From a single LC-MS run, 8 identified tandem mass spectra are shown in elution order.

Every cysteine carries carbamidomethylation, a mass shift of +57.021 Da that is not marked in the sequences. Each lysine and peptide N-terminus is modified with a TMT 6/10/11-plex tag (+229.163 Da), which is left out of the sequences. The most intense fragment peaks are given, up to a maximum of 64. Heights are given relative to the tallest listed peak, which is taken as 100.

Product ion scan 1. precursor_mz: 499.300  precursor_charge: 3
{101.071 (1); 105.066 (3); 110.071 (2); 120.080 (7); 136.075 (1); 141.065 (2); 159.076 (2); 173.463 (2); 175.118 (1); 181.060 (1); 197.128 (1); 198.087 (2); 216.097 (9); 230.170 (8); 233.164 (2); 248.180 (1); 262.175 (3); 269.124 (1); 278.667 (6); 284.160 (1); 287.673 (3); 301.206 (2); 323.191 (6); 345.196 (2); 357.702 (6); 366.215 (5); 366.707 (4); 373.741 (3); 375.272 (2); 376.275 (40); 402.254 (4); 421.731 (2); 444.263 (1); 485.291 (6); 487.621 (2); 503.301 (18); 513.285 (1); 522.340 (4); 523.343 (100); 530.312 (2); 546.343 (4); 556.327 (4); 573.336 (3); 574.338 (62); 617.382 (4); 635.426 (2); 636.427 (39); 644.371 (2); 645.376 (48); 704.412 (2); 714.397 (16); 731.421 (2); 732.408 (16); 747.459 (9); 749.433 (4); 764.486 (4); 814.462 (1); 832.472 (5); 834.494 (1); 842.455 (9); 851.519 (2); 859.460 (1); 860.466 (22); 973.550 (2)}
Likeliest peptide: ATTAASQLFK
Confidence: 0.99
Fragment ions:
{101.071 (1) [imm(Q)]; 105.066 (3) [unassigned]; 110.071 (2) [unassigned]; 120.080 (7) [imm(F)]; 136.075 (1) [unassigned]; 141.065 (2) [int(AS-H2O)]; 159.076 (2) [int(AS)]; 173.463 (2) [unassigned]; 175.118 (1) [unassigned]; 181.060 (1) [unassigned]; 197.128 (1) [unassigned]; 198.087 (2) [int(SQ-H2O)]; 216.097 (9) [int(SQ)]; 230.170 (8) [intact tag]; 233.164 (2) [unassigned]; 248.180 (1) [unassigned]; 262.175 (3) [y2++]; 269.124 (1) [unassigned]; 278.667 (6) [unassigned]; 284.160 (1) [unassigned]; 287.673 (3) [unassigned]; 301.206 (2) [b1]; 323.191 (6) [unassigned]; 345.196 (2) [unassigned]; 357.702 (6) [unassigned]; 366.215 (5) [unassigned]; 366.707 (4) [unassigned]; 373.741 (3) [unassigned]; 375.272 (2) [unassigned]; 376.275 (40) [y1]; 402.254 (4) [b2]; 421.731 (2) [unassigned]; 444.263 (1) [unassigned]; 485.291 (6) [b3-H2O]; 487.621 (2) [unassigned]; 503.301 (18) [b3]; 513.285 (1) [unassigned]; 522.340 (4) [unassigned]; 523.343 (100) [y2]; 530.312 (2) [unassigned]; 546.343 (4) [a4]; 556.327 (4) [b4-H2O]; 573.336 (3) [unassigned]; 574.338 (62) [b4]; 617.382 (4) [a5]; 635.426 (2) [unassigned]; 636.427 (39) [y3]; 644.371 (2) [unassigned]; 645.376 (48) [b5]; 704.412 (2) [a6]; 714.397 (16) [b6-H2O]; 731.421 (2) [unassigned]; 732.408 (16) [b6]; 747.459 (9) [y4-NH3]; 749.433 (4) [unassigned]; 764.486 (4) [y4]; 814.462 (1) [unassigned]; 832.472 (5) [a7]; 834.494 (1) [y5-NH3]; 842.455 (9) [b7-H2O]; 851.519 (2) [y5]; 859.460 (1) [unassigned]; 860.466 (22) [b7]; 973.550 (2) [b8]}

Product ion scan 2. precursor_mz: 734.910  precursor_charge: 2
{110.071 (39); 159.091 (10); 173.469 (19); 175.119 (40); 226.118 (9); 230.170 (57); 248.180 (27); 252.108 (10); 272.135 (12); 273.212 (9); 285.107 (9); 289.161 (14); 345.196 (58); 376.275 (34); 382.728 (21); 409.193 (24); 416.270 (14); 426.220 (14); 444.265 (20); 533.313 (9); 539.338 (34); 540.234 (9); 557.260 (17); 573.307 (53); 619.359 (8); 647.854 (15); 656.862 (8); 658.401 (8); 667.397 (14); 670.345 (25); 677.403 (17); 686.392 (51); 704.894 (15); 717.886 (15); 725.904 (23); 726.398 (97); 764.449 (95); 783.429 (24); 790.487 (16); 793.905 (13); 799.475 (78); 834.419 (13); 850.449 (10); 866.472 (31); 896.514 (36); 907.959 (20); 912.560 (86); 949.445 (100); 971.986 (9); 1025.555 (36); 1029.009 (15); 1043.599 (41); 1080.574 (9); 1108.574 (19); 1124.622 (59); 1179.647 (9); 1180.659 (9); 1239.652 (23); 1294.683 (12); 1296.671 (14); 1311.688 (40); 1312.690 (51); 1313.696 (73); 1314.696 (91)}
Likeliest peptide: DVELLLMHNR
Confidence: 0.99
Fragment ions:
{110.071 (39) [imm(H)]; 159.091 (10) [unassigned]; 173.469 (19) [unassigned]; 175.119 (40) [y1]; 226.118 (9) [unassigned]; 230.170 (57) [intact tag]; 248.180 (27) [unassigned]; 252.108 (10) [int(HN)]; 272.135 (12) [y2-NH3]; 273.212 (9) [unassigned]; 285.107 (9) [unassigned]; 289.161 (14) [y2]; 345.196 (58) [b1]; 376.275 (34) [unassigned]; 382.728 (21) [unassigned]; 409.193 (24) [y3-NH3]; 416.270 (14) [a2]; 426.220 (14) [y3]; 444.265 (20) [b2]; 533.313 (9) [unassigned]; 539.338 (34) [unassigned]; 540.234 (9) [y4-NH3]; 557.260 (17) [y4]; 573.307 (53) [b3]; 619.359 (8) [unassigned]; 647.854 (15) [b9++]; 656.862 (8) [unassigned]; 658.401 (8) [a4]; 667.397 (14) [unassigned]; 670.345 (25) [y5]; 677.403 (17) [unassigned]; 686.392 (51) [b4]; 704.894 (15) [unassigned]; 717.886 (15) [unassigned]; 725.904 (23) [precursor-H2O++]; 726.398 (97) [precursor-NH3++]; 764.449 (95) [unassigned]; 783.429 (24) [y6]; 790.487 (16) [unassigned]; 793.905 (13) [unassigned]; 799.475 (78) [b5]; 834.419 (13) [unassigned]; 850.449 (10) [unassigned]; 866.472 (31) [unassigned]; 896.514 (36) [y7]; 907.959 (20) [unassigned]; 912.560 (86) [b6]; 949.445 (100) [unassigned]; 971.986 (9) [unassigned]; 1025.555 (36) [y8]; 1029.009 (15) [unassigned]; 1043.599 (41) [b7]; 1080.574 (9) [unassigned]; 1108.574 (19) [unassigned]; 1124.622 (59) [y9]; 1179.647 (9) [unassigned]; 1180.659 (9) [b8]; 1239.652 (23) [unassigned]; 1294.683 (12) [unassigned]; 1296.671 (14) [unassigned]; 1311.688 (40) [unassigned]; 1312.690 (51) [unassigned]; 1313.696 (73) [unassigned]; 1314.696 (91) [unassigned]}

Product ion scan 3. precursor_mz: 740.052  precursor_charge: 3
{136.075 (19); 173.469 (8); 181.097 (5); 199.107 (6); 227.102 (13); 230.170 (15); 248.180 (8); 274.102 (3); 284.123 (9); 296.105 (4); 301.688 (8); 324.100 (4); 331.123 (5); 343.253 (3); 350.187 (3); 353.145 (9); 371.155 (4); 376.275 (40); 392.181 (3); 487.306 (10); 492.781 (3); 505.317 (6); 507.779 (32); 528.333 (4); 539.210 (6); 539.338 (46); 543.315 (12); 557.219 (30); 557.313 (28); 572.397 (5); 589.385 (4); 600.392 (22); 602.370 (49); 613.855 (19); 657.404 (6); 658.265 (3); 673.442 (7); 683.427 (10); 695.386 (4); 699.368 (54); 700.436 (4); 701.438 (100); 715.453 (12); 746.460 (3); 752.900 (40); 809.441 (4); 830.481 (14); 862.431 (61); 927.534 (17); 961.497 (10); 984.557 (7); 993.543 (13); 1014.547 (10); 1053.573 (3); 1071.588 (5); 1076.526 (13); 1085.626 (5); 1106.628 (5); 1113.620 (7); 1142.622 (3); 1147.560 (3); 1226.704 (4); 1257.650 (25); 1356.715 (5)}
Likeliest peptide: LGSITPEGSADVYCYK
Confidence: 0.99
Fragment ions:
{136.075 (19) [imm(Y)]; 173.469 (8) [unassigned]; 181.097 (5) [int(TP-H2O)]; 199.107 (6) [int(TP)]; 227.102 (13) [int(PE)]; 230.170 (15) [intact tag]; 248.180 (8) [unassigned]; 274.102 (3) [int(EGS)]; 284.123 (9) [int(PEG)]; 296.105 (4) [int(YC-CO)]; 301.688 (8) [unassigned]; 324.100 (4) [int(YC)]; 331.123 (5) [int(GSAD)]; 343.253 (3) [b1]; 350.187 (3) [y3++]; 353.145 (9) [unassigned]; 371.155 (4) [int(PEGS)]; 376.275 (40) [y1]; 392.181 (3) [unassigned]; 487.306 (10) [b3]; 492.781 (3) [unassigned]; 505.317 (6) [unassigned]; 507.779 (32) [unassigned]; 528.333 (4) [unassigned]; 539.210 (6) [unassigned]; 539.338 (46) [y2]; 543.315 (12) [unassigned]; 557.219 (30) [int(PEGSAD)]; 557.313 (28) [unassigned]; 572.397 (5) [a4]; 589.385 (4) [unassigned]; 600.392 (22) [b4]; 602.370 (49) [unassigned]; 613.855 (19) [unassigned]; 657.404 (6) [unassigned]; 658.265 (3) [unassigned]; 673.442 (7) [a5]; 683.427 (10) [b5-H2O]; 695.386 (4) [unassigned]; 699.368 (54) [y3]; 700.436 (4) [unassigned]; 701.438 (100) [b5]; 715.453 (12) [unassigned]; 746.460 (3) [unassigned]; 752.900 (40) [unassigned]; 809.441 (4) [unassigned]; 830.481 (14) [unassigned]; 862.431 (61) [y4]; 927.534 (17) [b7]; 961.497 (10) [y5]; 984.557 (7) [b8]; 993.543 (13) [unassigned]; 1014.547 (10) [unassigned]; 1053.573 (3) [b9-H2O]; 1071.588 (5) [b9]; 1076.526 (13) [y6]; 1085.626 (5) [unassigned]; 1106.628 (5) [unassigned]; 1113.620 (7) [unassigned]; 1142.622 (3) [b10]; 1147.560 (3) [y7]; 1226.704 (4) [unassigned]; 1257.650 (25) [b11]; 1356.715 (5) [b12]}

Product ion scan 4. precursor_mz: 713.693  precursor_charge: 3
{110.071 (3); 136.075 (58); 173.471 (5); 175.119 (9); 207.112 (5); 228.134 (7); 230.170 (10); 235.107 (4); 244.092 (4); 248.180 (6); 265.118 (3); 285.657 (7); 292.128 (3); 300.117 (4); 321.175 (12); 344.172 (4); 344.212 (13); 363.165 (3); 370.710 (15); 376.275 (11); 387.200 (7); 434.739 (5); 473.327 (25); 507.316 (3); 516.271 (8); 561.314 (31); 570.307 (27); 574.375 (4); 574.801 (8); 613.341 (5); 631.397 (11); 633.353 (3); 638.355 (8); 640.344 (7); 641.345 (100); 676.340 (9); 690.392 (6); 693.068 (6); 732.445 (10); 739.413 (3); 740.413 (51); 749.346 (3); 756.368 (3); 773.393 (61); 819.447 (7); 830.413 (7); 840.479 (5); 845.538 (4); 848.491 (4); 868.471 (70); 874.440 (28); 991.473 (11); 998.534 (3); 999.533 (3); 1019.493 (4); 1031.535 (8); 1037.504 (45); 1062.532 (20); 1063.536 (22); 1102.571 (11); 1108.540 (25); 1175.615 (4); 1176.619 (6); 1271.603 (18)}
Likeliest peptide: NPEAVQYAYTPDSIWR
Confidence: 0.99
Fragment ions:
{110.071 (3) [unassigned]; 136.075 (58) [imm(Y)]; 173.471 (5) [unassigned]; 175.119 (9) [y1]; 207.112 (5) [int(YA-CO)]; 228.134 (7) [int(VQ)]; 230.170 (10) [intact tag]; 235.107 (4) [int(YA)]; 244.092 (4) [unassigned]; 248.180 (6) [unassigned]; 265.118 (3) [int(YT)]; 285.657 (7) [unassigned]; 292.128 (3) [int(QY)]; 300.117 (4) [int(PDS)]; 321.175 (12) [unassigned]; 344.172 (4) [y2-NH3]; 344.212 (13) [b1]; 363.165 (3) [int(QYA)]; 370.710 (15) [unassigned]; 376.275 (11) [unassigned]; 387.200 (7) [y6++]; 434.739 (5) [unassigned]; 473.327 (25) [unassigned]; 507.316 (3) [unassigned]; 516.271 (8) [unassigned]; 561.314 (31) [y4]; 570.307 (27) [b3]; 574.375 (4) [unassigned]; 574.801 (8) [unassigned]; 613.341 (5) [unassigned]; 631.397 (11) [unassigned]; 633.353 (3) [unassigned]; 638.355 (8) [unassigned]; 640.344 (7) [unassigned]; 641.345 (100) [b4]; 676.340 (9) [y5]; 690.392 (6) [unassigned]; 693.068 (6) [unassigned]; 732.445 (10) [unassigned]; 739.413 (3) [unassigned]; 740.413 (51) [b5]; 749.346 (3) [unassigned]; 756.368 (3) [y6-NH3]; 773.393 (61) [y6]; 819.447 (7) [unassigned]; 830.413 (7) [unassigned]; 840.479 (5) [a6]; 845.538 (4) [unassigned]; 848.491 (4) [unassigned]; 868.471 (70) [b6]; 874.440 (28) [y7]; 991.473 (11) [unassigned]; 998.534 (3) [unassigned]; 999.533 (3) [unassigned]; 1019.493 (4) [y8-H2O]; 1031.535 (8) [b7]; 1037.504 (45) [y8]; 1062.532 (20) [unassigned]; 1063.536 (22) [unassigned]; 1102.571 (11) [b8]; 1108.540 (25) [y9]; 1175.615 (4) [unassigned]; 1176.619 (6) [unassigned]; 1271.603 (18) [y10]}

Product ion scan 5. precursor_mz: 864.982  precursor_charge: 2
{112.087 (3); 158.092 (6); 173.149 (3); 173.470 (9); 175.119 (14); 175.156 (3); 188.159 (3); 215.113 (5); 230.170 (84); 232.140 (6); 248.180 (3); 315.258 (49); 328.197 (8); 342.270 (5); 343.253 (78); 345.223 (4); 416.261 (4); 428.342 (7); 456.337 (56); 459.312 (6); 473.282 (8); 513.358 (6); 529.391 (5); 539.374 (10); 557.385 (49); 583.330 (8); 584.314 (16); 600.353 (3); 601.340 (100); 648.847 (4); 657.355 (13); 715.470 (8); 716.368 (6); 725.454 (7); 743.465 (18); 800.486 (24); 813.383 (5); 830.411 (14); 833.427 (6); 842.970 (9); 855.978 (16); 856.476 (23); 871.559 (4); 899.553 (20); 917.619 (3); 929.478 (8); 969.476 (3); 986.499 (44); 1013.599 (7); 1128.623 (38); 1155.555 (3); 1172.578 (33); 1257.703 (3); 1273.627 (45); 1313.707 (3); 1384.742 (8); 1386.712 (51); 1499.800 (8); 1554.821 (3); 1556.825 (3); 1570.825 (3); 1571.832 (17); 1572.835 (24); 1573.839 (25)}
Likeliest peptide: ILTWGVNDQGALGR
Confidence: 0.99
Fragment ions:
{112.087 (3) [imm(R-NH3)]; 158.092 (6) [y1-NH3]; 173.149 (3) [unassigned]; 173.470 (9) [unassigned]; 175.119 (14) [y1]; 175.156 (3) [unassigned]; 188.159 (3) [unassigned]; 215.113 (5) [y2-NH3]; 230.170 (84) [intact tag]; 232.140 (6) [y2]; 248.180 (3) [unassigned]; 315.258 (49) [a1]; 328.197 (8) [y3-NH3]; 342.270 (5) [unassigned]; 343.253 (78) [b1]; 345.223 (4) [y3]; 416.261 (4) [y4]; 428.342 (7) [a2]; 456.337 (56) [b2]; 459.312 (6) [unassigned]; 473.282 (8) [y5]; 513.358 (6) [unassigned]; 529.391 (5) [a3]; 539.374 (10) [b3-H2O]; 557.385 (49) [b3]; 583.330 (8) [unassigned]; 584.314 (16) [y6-NH3]; 600.353 (3) [unassigned]; 601.340 (100) [y6]; 648.847 (4) [unassigned]; 657.355 (13) [unassigned]; 715.470 (8) [a4]; 716.368 (6) [y7]; 725.454 (7) [b4-H2O]; 743.465 (18) [b4]; 800.486 (24) [b5]; 813.383 (5) [y8-NH3]; 830.411 (14) [y8]; 833.427 (6) [unassigned]; 842.970 (9) [unassigned]; 855.978 (16) [precursor-H2O++]; 856.476 (23) [precursor-NH3++]; 871.559 (4) [a6]; 899.553 (20) [b6]; 917.619 (3) [unassigned]; 929.478 (8) [y9]; 969.476 (3) [y10-NH3]; 986.499 (44) [y10]; 1013.599 (7) [b7]; 1128.623 (38) [b8]; 1155.555 (3) [y11-NH3]; 1172.578 (33) [y11]; 1257.703 (3) [unassigned]; 1273.627 (45) [y12]; 1313.707 (3) [b10]; 1384.742 (8) [b11]; 1386.712 (51) [y13]; 1499.800 (8) [unassigned]; 1554.821 (3) [unassigned]; 1556.825 (3) [unassigned]; 1570.825 (3) [unassigned]; 1571.832 (17) [unassigned]; 1572.835 (24) [unassigned]; 1573.839 (25) [unassigned]}

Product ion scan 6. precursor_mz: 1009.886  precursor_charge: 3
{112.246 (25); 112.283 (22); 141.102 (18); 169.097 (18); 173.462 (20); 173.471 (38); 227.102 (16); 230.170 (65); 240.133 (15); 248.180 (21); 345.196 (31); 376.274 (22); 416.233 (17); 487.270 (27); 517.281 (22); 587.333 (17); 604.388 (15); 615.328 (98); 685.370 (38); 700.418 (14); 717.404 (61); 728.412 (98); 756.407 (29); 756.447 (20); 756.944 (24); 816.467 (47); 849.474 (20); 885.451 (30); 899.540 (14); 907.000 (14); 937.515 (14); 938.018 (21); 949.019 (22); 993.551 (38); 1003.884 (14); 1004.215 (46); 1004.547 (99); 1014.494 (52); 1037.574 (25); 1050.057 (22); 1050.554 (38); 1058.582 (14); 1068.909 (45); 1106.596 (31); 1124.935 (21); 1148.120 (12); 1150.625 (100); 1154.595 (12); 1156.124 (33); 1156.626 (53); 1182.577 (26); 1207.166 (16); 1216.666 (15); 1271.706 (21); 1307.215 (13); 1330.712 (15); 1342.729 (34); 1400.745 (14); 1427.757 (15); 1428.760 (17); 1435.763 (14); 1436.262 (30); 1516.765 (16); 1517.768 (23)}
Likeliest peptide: DAAQIPESLKGENGTEIVPFLAGGR
Confidence: 0.99
Fragment ions:
{112.246 (25) [unassigned]; 112.283 (22) [unassigned]; 141.102 (18) [unassigned]; 169.097 (18) [unassigned]; 173.462 (20) [unassigned]; 173.471 (38) [unassigned]; 227.102 (16) [int(PE)]; 230.170 (65) [intact tag]; 240.133 (15) [unassigned]; 248.180 (21) [unassigned]; 345.196 (31) [b1]; 376.274 (22) [unassigned]; 416.233 (17) [b2]; 487.270 (27) [b3]; 517.281 (22) [unassigned]; 587.333 (17) [a4]; 604.388 (15) [unassigned]; 615.328 (98) [b4]; 685.370 (38) [unassigned]; 700.418 (14) [a5]; 717.404 (61) [y7]; 728.412 (98) [b5]; 756.407 (29) [unassigned]; 756.447 (20) [b10++]; 756.944 (24) [b10++ isotope]; 816.467 (47) [y8]; 849.474 (20) [b12++]; 885.451 (30) [unassigned]; 899.540 (14) [unassigned]; 907.000 (14) [unassigned]; 937.515 (14) [y16++]; 938.018 (21) [y16++ isotope]; 949.019 (22) [unassigned]; 993.551 (38) [unassigned]; 1003.884 (14) [precursor-H2O+++]; 1004.215 (46) [precursor-NH3+++]; 1004.547 (99) [precursor-NH3+++ isotope]; 1014.494 (52) [unassigned]; 1037.574 (25) [y18++]; 1050.057 (22) [b16++]; 1050.554 (38) [b16++ isotope]; 1058.582 (14) [unassigned]; 1068.909 (45) [unassigned]; 1106.596 (31) [b17++]; 1124.935 (21) [unassigned]; 1148.120 (12) [unassigned]; 1150.625 (100) [y20++]; 1154.595 (12) [unassigned]; 1156.124 (33) [b18++]; 1156.626 (53) [b18++ isotope]; 1182.577 (26) [unassigned]; 1207.166 (16) [y21++]; 1216.666 (15) [y12]; 1271.706 (21) [unassigned]; 1307.215 (13) [unassigned]; 1330.712 (15) [y13]; 1342.729 (34) [unassigned]; 1400.745 (14) [unassigned]; 1427.757 (15) [unassigned]; 1428.760 (17) [unassigned]; 1435.763 (14) [unassigned]; 1436.262 (30) [unassigned]; 1516.765 (16) [y15]; 1517.768 (23) [y15 isotope]}

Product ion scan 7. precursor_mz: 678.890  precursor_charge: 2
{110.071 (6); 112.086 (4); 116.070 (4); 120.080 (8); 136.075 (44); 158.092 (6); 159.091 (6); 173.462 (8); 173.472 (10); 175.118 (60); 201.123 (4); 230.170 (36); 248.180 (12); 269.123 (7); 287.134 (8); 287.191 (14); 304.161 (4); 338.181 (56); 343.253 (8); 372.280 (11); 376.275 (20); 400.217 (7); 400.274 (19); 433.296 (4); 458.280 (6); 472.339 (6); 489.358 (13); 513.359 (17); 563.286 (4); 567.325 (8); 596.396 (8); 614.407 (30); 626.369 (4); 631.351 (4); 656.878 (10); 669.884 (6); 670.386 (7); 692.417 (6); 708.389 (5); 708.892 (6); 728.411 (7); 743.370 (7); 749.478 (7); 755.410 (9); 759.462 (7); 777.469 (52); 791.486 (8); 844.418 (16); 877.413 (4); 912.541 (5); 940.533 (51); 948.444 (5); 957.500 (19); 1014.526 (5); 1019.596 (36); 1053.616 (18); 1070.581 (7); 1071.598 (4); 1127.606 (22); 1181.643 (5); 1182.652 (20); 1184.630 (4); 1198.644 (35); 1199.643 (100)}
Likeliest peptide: GILTYYLER
Confidence: 0.99
Fragment ions:
{110.071 (6) [unassigned]; 112.086 (4) [imm(R-NH3)]; 116.070 (4) [unassigned]; 120.080 (8) [unassigned]; 136.075 (44) [imm(Y)]; 158.092 (6) [y1-NH3]; 159.091 (6) [unassigned]; 173.462 (8) [unassigned]; 173.472 (10) [unassigned]; 175.118 (60) [y1]; 201.123 (4) [unassigned]; 230.170 (36) [intact tag]; 248.180 (12) [unassigned]; 269.123 (7) [unassigned]; 287.134 (8) [y2-NH3]; 287.191 (14) [b1]; 304.161 (4) [y2]; 338.181 (56) [unassigned]; 343.253 (8) [unassigned]; 372.280 (11) [a2]; 376.275 (20) [unassigned]; 400.217 (7) [y3-NH3]; 400.274 (19) [b2]; 433.296 (4) [unassigned]; 458.280 (6) [unassigned]; 472.339 (6) [unassigned]; 489.358 (13) [unassigned]; 513.359 (17) [b3]; 563.286 (4) [y4-NH3]; 567.325 (8) [unassigned]; 596.396 (8) [b4-H2O]; 614.407 (30) [b4]; 626.369 (4) [unassigned]; 631.351 (4) [unassigned]; 656.878 (10) [unassigned]; 669.884 (6) [precursor-H2O++]; 670.386 (7) [precursor-H2O++ isotope]; 692.417 (6) [unassigned]; 708.389 (5) [unassigned]; 708.892 (6) [unassigned]; 728.411 (7) [unassigned]; 743.370 (7) [y5]; 749.478 (7) [a5]; 755.410 (9) [unassigned]; 759.462 (7) [b5-H2O]; 777.469 (52) [b5]; 791.486 (8) [unassigned]; 844.418 (16) [y6]; 877.413 (4) [unassigned]; 912.541 (5) [a6]; 940.533 (51) [b6]; 948.444 (5) [unassigned]; 957.500 (19) [y7]; 1014.526 (5) [unassigned]; 1019.596 (36) [unassigned]; 1053.616 (18) [b7]; 1070.581 (7) [y8]; 1071.598 (4) [unassigned]; 1127.606 (22) [unassigned]; 1181.643 (5) [unassigned]; 1182.652 (20) [b8]; 1184.630 (4) [unassigned]; 1198.644 (35) [unassigned]; 1199.643 (100) [unassigned]}

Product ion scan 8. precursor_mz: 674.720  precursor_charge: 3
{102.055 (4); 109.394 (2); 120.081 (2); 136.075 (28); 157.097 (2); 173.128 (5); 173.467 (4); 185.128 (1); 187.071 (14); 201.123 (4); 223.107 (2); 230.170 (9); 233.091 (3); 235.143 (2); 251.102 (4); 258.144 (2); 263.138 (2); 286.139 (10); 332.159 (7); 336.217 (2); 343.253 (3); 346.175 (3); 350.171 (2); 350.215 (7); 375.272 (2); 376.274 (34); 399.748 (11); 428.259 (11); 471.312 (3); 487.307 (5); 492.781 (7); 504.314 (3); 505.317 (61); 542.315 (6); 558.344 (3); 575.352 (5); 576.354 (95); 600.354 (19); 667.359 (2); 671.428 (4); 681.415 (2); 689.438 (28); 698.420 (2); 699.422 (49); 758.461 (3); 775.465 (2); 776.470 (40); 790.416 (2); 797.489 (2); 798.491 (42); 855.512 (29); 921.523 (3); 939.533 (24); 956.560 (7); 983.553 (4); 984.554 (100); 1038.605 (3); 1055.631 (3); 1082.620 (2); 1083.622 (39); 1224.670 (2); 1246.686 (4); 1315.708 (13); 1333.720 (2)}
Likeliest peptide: LQEVVGEVYSLAEK
Confidence: 0.99
Fragment ions:
{102.055 (4) [imm(E)]; 109.394 (2) [unassigned]; 120.081 (2) [unassigned]; 136.075 (28) [imm(Y)]; 157.097 (2) [int(VG)]; 173.128 (5) [int(SL-CO)]; 173.467 (4) [unassigned]; 185.128 (1) [int(LA)]; 187.071 (14) [int(GE)]; 201.123 (4) [int(SL)]; 223.107 (2) [int(YS-CO)]; 230.170 (9) [intact tag]; 233.091 (3) [int(YS-H2O)]; 235.143 (2) [int(VY-CO)]; 251.102 (4) [int(YS)]; 258.144 (2) [unassigned]; 263.138 (2) [int(VY)]; 286.139 (10) [int(VGE)]; 332.159 (7) [int(VYS-H2O)]; 336.217 (2) [y4-H2O++]; 343.253 (3) [b1]; 346.175 (3) [unassigned]; 350.171 (2) [int(VYS)]; 350.215 (7) [unassigned]; 375.272 (2) [unassigned]; 376.274 (34) [y1]; 399.748 (11) [unassigned]; 428.259 (11) [unassigned]; 471.312 (3) [b2]; 487.307 (5) [y2-H2O]; 492.781 (7) [unassigned]; 504.314 (3) [unassigned]; 505.317 (61) [y2]; 542.315 (6) [unassigned]; 558.344 (3) [y3-H2O]; 575.352 (5) [unassigned]; 576.354 (95) [y3]; 600.354 (19) [b3]; 667.359 (2) [unassigned]; 671.428 (4) [y4-H2O]; 681.415 (2) [b4-H2O]; 689.438 (28) [y4]; 698.420 (2) [unassigned]; 699.422 (49) [b4]; 758.461 (3) [y5-H2O]; 775.465 (2) [unassigned]; 776.470 (40) [y5]; 790.416 (2) [unassigned]; 797.489 (2) [unassigned]; 798.491 (42) [b5]; 855.512 (29) [b6]; 921.523 (3) [y6-H2O]; 939.533 (24) [y6]; 956.560 (7) [a7]; 983.553 (4) [unassigned]; 984.554 (100) [b7]; 1038.605 (3) [y7]; 1055.631 (3) [a8]; 1082.620 (2) [unassigned]; 1083.622 (39) [b8]; 1224.670 (2) [y9]; 1246.686 (4) [b9]; 1315.708 (13) [b10-H2O]; 1333.720 (2) [b10]}

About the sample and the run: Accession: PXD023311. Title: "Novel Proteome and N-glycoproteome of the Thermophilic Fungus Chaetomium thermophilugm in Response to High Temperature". In terms of species, the sample is from Thermochaetoides thermophila. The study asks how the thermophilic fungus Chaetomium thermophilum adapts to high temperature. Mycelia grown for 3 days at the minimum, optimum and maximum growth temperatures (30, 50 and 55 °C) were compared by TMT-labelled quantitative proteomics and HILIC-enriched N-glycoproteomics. Sample conditions: strain: CGMCC 3.17990; material: mycelium; medium: CCM medium; time: 3 days growth; temperature: 30, 50 and 55 °C mixed in one TMT set; fraction: 4. Proteolysis was carried out with trypsin. Fragmentation by HCD; spectra measured on Q Exactive Plus.